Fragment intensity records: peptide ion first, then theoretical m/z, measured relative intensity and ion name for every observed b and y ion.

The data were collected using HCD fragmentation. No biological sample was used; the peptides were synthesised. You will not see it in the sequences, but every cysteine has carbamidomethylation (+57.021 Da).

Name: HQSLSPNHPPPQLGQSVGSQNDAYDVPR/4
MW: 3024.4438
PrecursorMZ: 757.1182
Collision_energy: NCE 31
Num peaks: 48
175.119 375 y1
186.124 5 y3^2
266.125 411 b2
272.172 999 y2
325.169 52 y5^2
353.157 95 b3
371.240 419 y3
440.886 20 b12^3
451.217 55 b8^2
478.581 27 b13^3
486.267 347 y4
499.744 23 b9^2
539.252 6 y9^2
540.274 92 b15^3
548.270 10 b10^2
553.273 87 b5
569.285 60 b16^3
582.768 26 y10^2
596.797 40 b11^2
649.330 381 y5
650.326 257 b6
660.813 535 y12^2
660.826 535 b12^2
704.329 46 y13^2
717.368 488 b13^2
720.367 382 y6
745.879 428 b14^2
764.369 162 b7
769.368 5 b22^3
809.908 156 b15^2
835.394 340 y7
847.402 16 b24^3
853.411 162 y16^2
853.424 162 b16^2
901.427 463 b8
902.958 71 b17^2
917.440 47 y17^2
931.469 19 b18^2
949.437 413 y8
963.469 98 y27^3
965.966 20 y18^2
1039.014 21 b20^2
1164.528 247 y10
1221.549 524 y11
1320.618 35 y12
1407.650 35 y13
1433.728 37 b13
1490.750 4 b14

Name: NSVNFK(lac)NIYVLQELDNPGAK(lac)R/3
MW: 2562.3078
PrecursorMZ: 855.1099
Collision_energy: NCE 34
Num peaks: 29
175.119 261 y1
202.082 147 b2
300.677 205 y5^2
301.151 188 b3
375.235 103 y2
415.194 71 b4
438.714 57 b7^2
446.272 86 y3
495.256 66 b8^2
503.294 158 y4
562.262 91 b5
576.788 27 b9^2
600.346 999 y5
626.322 25 b10^2
714.389 733 y6
762.378 70 b6
811.415 21 b13^2
829.416 654 y7
876.421 135 b7
925.470 39 b15^2
942.500 522 y8
989.505 293 b8
1071.543 547 y9
1152.568 97 b9
1199.601 364 y10
1251.637 69 b10
1312.686 245 y11
1411.754 82 y12
1574.817 45 y13

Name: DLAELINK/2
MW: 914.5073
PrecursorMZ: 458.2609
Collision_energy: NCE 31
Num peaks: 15
147.113 163 y1
229.118 582 b2
261.156 507 y2
300.155 100 b3
344.205 2 y6^2
374.240 214 y3
400.747 8 y7^2
429.198 53 b4
487.324 172 y4
542.282 135 b5
616.366 247 y5
655.366 8 b6
687.404 999 y6
769.409 8 b7
800.488 5 y7

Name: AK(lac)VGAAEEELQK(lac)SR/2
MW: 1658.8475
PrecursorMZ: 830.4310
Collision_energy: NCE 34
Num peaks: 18
175.119 90 y1
262.151 85 y2
272.160 763 b2
371.229 135 b3
428.250 44 b4
462.267 112 y3
499.287 41 b5
570.325 32 b6
590.326 121 y4
703.410 143 y5
832.452 155 y6
957.452 17 b9
961.495 239 y7
1090.537 307 y8
1161.575 418 y9
1232.612 174 y10
1289.633 999 y11
1388.702 632 y12

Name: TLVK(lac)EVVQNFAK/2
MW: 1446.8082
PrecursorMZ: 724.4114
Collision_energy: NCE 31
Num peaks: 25
147.113 154 y1
215.139 999 b2
218.150 61 y2
314.207 138 b3
365.218 70 y3
403.232 13 y7^2
421.255 3 b7^2
479.261 279 y4
485.284 7 b8^2
514.324 77 b4
542.306 60 b9^2
567.811 44 y9^2
607.320 234 y5
617.346 79 y10^2
673.888 5 y11^2
706.388 358 y6
742.435 47 b6
805.457 336 y7
841.503 3 b7
934.499 552 y8
969.562 19 b8
1083.604 8 b9
1134.615 391 y9
1233.684 204 y10
1346.768 4 y11

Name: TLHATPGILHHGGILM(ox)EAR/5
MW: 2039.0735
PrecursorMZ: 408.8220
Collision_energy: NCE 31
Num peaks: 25
175.119 999 y1
215.139 123 b2
246.156 258 y2
262.645 27 b5^2
318.163 48 y5^2
352.198 87 b3
375.199 546 y3
396.224 135 b8^2
423.235 161 b4
500.256 210 y9^2
506.273 213 y14^3
522.234 225 y4
524.283 158 b5
568.785 6 y10^2
609.321 51 y17^3
625.327 36 y11^2
635.318 20 y5
646.847 204 b13^2
678.357 76 b7
681.869 90 y12^2
710.380 56 y13^2
748.402 38 y6
791.441 26 b8
862.445 10 y8
999.504 24 y9

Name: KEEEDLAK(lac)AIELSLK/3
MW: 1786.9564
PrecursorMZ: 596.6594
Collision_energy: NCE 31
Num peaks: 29
147.113 369 y1
258.145 125 b2
260.197 108 y2
295.181 34 y5^2
316.132 41 b5^2
347.229 276 y3
351.723 111 y6^2
372.674 6 b6^2
408.193 61 b7^2
460.313 307 y4
487.300 284 y8^2
508.251 147 b8^2
516.230 81 b4
522.819 31 y9^2
543.769 81 b9^2
589.356 581 y5
600.311 97 b10^2
631.257 390 b5
702.440 819 y6
744.341 389 b6
773.477 999 y7
815.378 530 b7
821.433 37 b14^2
973.593 280 y8
1015.494 191 b8
1044.630 87 y9
1086.531 87 b9
1199.615 4 b10
1328.658 4 b11

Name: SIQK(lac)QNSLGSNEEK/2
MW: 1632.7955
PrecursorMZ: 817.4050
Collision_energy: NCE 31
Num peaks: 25
147.113 402 y1
201.123 369 b2
276.155 292 y2
329.182 999 b3
429.719 17 b7^2
486.261 10 b8^2
519.241 300 y4
529.298 270 b4
553.260 61 y10^2
606.273 191 y5
653.318 101 y11^2
657.357 51 b5
663.294 573 y6
679.831 13 b12^2
717.347 191 y12^2
771.400 53 b6
773.889 5 y13^2
776.378 362 y7
858.432 15 b7
863.411 331 y8
977.453 649 y9
1105.512 293 y10
1305.628 412 y11
1358.655 16 b12
1433.687 81 y12

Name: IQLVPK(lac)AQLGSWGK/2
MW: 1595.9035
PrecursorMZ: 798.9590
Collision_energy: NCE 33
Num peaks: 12
147.113 118 y1
204.134 36 y2
242.150 999 b2
355.234 569 b3
390.214 52 y3
534.267 66 y5
572.311 197 y10^2
647.351 111 y6
846.447 127 y8
1143.616 943 y10
1242.684 89 y11
1355.768 70 y12